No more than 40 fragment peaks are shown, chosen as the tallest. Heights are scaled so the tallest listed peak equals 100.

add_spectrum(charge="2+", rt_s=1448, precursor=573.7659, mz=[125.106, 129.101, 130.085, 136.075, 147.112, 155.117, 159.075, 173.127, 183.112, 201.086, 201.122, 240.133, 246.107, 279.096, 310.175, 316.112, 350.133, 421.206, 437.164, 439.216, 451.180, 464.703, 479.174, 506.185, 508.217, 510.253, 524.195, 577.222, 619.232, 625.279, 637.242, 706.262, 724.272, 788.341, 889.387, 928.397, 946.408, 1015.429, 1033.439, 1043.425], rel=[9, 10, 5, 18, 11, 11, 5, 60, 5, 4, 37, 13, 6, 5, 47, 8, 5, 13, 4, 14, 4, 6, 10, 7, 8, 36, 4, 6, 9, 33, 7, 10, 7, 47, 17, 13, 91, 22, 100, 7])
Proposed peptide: LSGTYDAEYK
Estimated probability: 99%
PTMs: none | Calculated monoisotopic mass: 1145.5241 Da | Precursor error: -5.9 ppm | Share of listed intensity explained: 90% | Bond coverage: 9 of 9 | Protein's organism: Flavobacterium johnsoniae | Precursor neutral mass: 1145.517 Da
Marked peaks: y9 (1033.439), y8 (946.408), a2 (173.127), y2 (310.175), y6 (788.341), b2 (201.122), y4 (510.253), y5 (625.279), y9-H2O (1015.429), imm. Y (136.075), y7 (889.387), y3 (439.216), y3-H2O (421.206), b3-H2O (240.133), y8-H2O (928.397), y1 (147.112), internal-YDAE (479.174), y1-H2O (129.101), y9-H2O++ (508.217), internal-DAE (316.112), internal-SGT (246.107), y8-H2O++ (464.703), b2-H2O (183.112), internal-GT (159.075), internal-YD (279.096), y1-NH3 (130.085), internal-YDA (350.133), internal-AE (201.086), internal-TYDA (451.180), internal-GTYD (437.164)

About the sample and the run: The analysed material came from Flavobacterium johnsoniae UW101. Cells fractionated into membrane, soluble and culture fluid; SDS-PAGE, 12 gel bands excised, in-gel trypsin digestion; label-free LC-MS/MS on Orbitrap Fusion Lumos. Sample details: strain: UW101; material: soluble fraction; extract: SDS-PAGE gel bands, trypsin digest. Enzymatic digestion was performed using trypsin. These spectra were measured on Orbitrap Fusion Lumos.